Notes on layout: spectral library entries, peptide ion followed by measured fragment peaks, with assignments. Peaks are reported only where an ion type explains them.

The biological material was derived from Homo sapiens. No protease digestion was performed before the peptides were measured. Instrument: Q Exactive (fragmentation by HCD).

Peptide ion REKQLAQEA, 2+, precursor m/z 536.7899
84.05 33 E-H2O immonium
84.08 41 K-NH3 immonium
86.10 100 L/I immonium
101.07 44 Q immonium
201.09 90 y2-H2O
219.10 30 y2
329.15 48 y3-H2O
419.24 27 b7-NH3++
427.75 29 b7++
483.76 37 b8-NH3++
492.27 51 b8++
528.28 82 parent-NH3++
655.39 49 b5
726.42 74 b6
854.49 50 b7
Confidence: 99%

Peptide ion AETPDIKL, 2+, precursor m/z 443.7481
84.05 21 E-H2O immonium
86.10 86 L/I immonium
102.06 29 E immonium
132.10 27 y1
173.09 81 a2
201.09 100 b2
213.09 18 int. PD
242.19 13 y2-H2O
260.20 33 y2
293.18 27 y5++
302.13 17 b3
334.70 13 y6-H2O++
343.71 15 y6++
373.28 25 y3
427.22 14 int. TPDI
434.74 13 parent-H2O++
585.36 59 y5
686.41 44 y6
Confidence: 99%